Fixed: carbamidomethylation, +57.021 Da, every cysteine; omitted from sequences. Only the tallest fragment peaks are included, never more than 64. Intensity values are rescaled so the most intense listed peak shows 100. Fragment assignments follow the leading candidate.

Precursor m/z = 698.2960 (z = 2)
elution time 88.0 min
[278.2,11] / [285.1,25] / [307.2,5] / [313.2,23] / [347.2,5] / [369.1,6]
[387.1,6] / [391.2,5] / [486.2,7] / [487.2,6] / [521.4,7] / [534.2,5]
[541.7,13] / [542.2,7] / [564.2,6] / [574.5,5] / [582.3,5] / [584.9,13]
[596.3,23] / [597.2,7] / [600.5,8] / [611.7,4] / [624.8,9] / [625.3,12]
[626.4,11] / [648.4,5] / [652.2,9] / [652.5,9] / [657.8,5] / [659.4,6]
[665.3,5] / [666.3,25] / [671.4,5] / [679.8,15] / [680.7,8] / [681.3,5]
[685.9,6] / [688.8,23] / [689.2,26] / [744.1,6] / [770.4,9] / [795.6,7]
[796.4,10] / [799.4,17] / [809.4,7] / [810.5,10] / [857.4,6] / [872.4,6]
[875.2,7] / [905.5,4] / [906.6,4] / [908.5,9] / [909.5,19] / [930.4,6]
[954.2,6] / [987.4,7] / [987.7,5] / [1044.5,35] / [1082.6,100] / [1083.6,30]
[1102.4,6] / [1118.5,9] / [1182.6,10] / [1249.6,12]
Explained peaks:
y2+: 278.2
y5+: 652.5
y6+: 799.4
y7+: 930.4
y9+: 1044.5
y10++: 596.3
y11++: 624.8
b10+: 1118.5
b11+: 1249.6
precursor-H2O++: 689.2
Suggested sequence: FGFGGMM(+15.99)M(+15.99)NIMK
Chance of being right: 45%
Competing matches: FGFGGMM(+15.99)MNIM(+15.99)K (prob. 45%)
The doubt is over which residue is modified.
Precursor neutral mass: 1394.577 Da

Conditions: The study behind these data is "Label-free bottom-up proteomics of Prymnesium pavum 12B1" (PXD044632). Sample source (organism): Prymnesium parvum. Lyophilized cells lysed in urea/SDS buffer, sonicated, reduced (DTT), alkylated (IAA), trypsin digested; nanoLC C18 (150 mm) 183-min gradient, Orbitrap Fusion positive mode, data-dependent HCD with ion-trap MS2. The sample: strain: 12B1; material: lyophilized cell pellet; extract: tryptic peptides (urea/SDS lysate). Digested with trypsin. Instrument: Orbitrap Fusion (fragmentation by CID). The fragment scans are low resolution (about ±0.5 m/z).